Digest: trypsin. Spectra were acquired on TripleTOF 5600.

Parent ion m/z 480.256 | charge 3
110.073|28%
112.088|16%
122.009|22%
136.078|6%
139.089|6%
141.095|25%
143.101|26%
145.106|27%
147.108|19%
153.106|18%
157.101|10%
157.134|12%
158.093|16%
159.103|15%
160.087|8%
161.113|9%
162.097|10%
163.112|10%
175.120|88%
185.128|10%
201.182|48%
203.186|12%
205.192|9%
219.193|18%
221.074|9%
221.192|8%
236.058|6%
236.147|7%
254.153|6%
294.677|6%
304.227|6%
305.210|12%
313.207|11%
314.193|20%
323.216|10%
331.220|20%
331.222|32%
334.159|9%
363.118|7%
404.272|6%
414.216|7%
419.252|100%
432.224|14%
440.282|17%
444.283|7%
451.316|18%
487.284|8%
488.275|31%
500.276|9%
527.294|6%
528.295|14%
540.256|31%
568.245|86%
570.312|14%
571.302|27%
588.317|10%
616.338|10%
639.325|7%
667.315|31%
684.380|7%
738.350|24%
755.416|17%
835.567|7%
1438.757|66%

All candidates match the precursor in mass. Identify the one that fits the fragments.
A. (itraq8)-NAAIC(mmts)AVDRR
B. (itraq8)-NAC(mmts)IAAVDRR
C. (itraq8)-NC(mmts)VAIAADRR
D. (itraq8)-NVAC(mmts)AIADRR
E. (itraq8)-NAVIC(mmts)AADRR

(itraq8)-NC(mmts)VAIAADRR (C).

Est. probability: 0.99
Identified fragments: 419.252 b(1), 175.120 y(1), 568.245 b(2), 540.256 a(2), 667.315 b(3), 738.350 b(4), 314.193 y(2)-NH3, 331.220 y(2), 755.416 y(7)-NH3, 158.093 y(1)-NH3, 570.312 y(5)-H2O, 305.210 tag ion, 157.134 AI-CO internal, 313.207 y(2)-H2O, 588.317 y(5), 185.128 AI internal, 639.325 a(3), 684.380 y(6)-NH3